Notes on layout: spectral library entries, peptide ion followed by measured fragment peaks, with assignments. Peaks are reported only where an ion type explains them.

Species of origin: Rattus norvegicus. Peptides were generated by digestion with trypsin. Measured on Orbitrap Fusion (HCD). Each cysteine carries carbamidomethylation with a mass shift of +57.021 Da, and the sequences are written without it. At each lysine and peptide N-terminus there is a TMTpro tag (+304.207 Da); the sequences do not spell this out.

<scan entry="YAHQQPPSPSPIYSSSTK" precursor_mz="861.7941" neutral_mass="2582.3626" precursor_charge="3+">
<mz>183.15 185.09 211.14 264.13 282.14 305.21 338.69 402.72 440.28 451.32 466.23 466.75 468.28 539.31 552.37 639.40 648.38 676.37 726.43 804.43 813.46 826.45 904.50 932.49 976.53 1186.66 1187.66</mz>
<ab>41 23 23 32 46 31 29 65 19 55 30 75 57 84 34 37 34 100 49 64 55 22 19 90 56 20 27</ab>
<assignment>"internal-PI-CO" "internal-PS" "internal-PI" "internal-PPS-H2O" "internal-PPS" "tag ion" "b3++" "b4++" "a1" "y1" "internal-PPSPS" "b5++" "b1" "b2" "y2" "y3" "a3" "b3" "y4" "b4" "y5" "y13++" "a5" "b5" "y6" "y8" "y8 isotope"</assignment>
</scan>
P(correct): 0.99

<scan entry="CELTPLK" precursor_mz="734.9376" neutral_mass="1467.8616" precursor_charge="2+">
<mz>305.21 437.25 451.32 465.25 564.40 566.29 594.29 661.46 679.38 707.37 762.50 780.43 790.41 808.42 1018.56</mz>
<ab>37 8 77 19 9 9 42 100 12 43 25 7 9 57 9</ab>
<assignment>"tag ion" "a1" "y1" "b1" "y2" "a2" "b2" "y3" "a3" "b3" "y4" "a4" "b4-H2O" "b4" "b6"</assignment>
</scan>
P(correct): 0.99

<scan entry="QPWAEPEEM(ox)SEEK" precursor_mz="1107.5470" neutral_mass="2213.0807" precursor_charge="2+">
<mz>227.10 256.14 284.14 305.21 355.18 356.14 405.28 433.27 451.32 484.22 530.33 580.36 688.41 709.40 716.40 787.44 796.44 879.47 888.49 916.48 1008.52 1234.61 1235.61 1298.61 1299.61</mz>
<ab>2 5 9 14 6 3 23 100 16 9 3 9 6 5 9 8 7 5 3 14 4 11 17 5 5</ab>
<assignment>"internal-EP" "internal-PW-CO" "internal-PW" "tag ion" "internal-PWA" "internal-EPE" "a1" "b1" "y1" "internal-PWAE" "b2" "y2" "a3" "y3" "b3" "b4" "y4" "y5-CH4SO" "a5" "b5" "y6-CH4SO" "y8-CH4SO" "y8-CH4SO isotope" "y8" "y8 isotope"</assignment>
</scan>
P(correct): 0.99

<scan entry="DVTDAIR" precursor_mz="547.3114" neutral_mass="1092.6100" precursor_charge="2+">
<mz>158.09 175.12 271.18 288.20 305.21 342.21 359.24 420.24 474.27 519.31 674.38 735.38 806.42</mz>
<ab>12 67 9 6 9 6 100 20 7 8 57 44 22</ab>
<assignment>"y1-NH3" "y1" "y2-NH3" "y2" "tag ion" "y3-NH3" "y3" "b1" "y4" "b2" "y6" "b4" "b5"</assignment>
</scan>
P(correct): 0.99

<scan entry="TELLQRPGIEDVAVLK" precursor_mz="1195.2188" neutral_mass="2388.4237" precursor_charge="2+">
<mz>305.21 451.32 535.30 564.40 648.39 663.47 734.51 761.47 778.93 833.58 863.99 864.49 913.52 928.07 1028.60 1045.63 1186.21 1556.86 1826.05 1911.12 1939.12</mz>
<ab>35 100 9 40 14 19 13 10 18 12 9 17 18 16 12 23 16 37 10 11 12</ab>
<assignment>"tag ion" "y1" "b2" "y2" "b3" "y3" "y4" "b4" "b11++" "y5" "b13++" "b13++ isotope" "b14++" "y14++" "b6-NH3" "b6" "precursor-H2O++" "b11" "b14" "a15" "b15"</assignment>
</scan>
P(correct): 0.99